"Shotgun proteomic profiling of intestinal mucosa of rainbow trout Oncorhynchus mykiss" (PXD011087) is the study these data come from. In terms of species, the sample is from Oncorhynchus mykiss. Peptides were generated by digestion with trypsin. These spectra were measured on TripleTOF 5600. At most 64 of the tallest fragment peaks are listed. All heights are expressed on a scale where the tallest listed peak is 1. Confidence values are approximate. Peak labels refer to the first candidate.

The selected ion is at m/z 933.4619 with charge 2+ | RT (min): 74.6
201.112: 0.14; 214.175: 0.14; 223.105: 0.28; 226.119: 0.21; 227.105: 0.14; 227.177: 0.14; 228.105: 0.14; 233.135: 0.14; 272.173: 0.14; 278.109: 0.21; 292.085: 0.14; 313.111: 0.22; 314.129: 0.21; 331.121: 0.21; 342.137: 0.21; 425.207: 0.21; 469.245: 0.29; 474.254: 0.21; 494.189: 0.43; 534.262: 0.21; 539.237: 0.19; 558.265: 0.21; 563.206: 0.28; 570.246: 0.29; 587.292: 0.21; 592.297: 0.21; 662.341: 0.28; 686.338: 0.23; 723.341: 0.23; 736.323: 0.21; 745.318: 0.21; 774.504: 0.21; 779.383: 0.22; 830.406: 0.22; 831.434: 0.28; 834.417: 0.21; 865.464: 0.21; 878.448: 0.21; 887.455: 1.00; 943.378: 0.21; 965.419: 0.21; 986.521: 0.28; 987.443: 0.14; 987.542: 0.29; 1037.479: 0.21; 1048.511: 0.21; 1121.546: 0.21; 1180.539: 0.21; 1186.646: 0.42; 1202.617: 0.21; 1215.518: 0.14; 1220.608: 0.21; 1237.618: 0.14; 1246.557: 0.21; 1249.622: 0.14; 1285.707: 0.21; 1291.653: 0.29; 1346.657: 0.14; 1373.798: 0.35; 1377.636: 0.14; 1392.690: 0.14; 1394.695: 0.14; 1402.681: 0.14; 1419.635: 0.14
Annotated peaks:
662.341	y(5)
887.455	y(8)
986.521	y(9)
1186.646	y(11)
1285.707	y(12)
494.189	b(4)
313.111	b(3)-H2O
563.206	b(5)-H2O
226.119	int GPA
What it could be:
* [Acetyl]-SSNYSVSLVGPAPWGFR (90%)
Calculated monoisotopic mass: 1864.9108 Da; Precursor mass error: -0.8 ppm; Backbone bonds with an ion: 6 of 16; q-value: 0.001; Measured neutral mass: 1864.909 Da; Order taken from the database: S1-Y4, S7-L8, G10-A12, P13-R17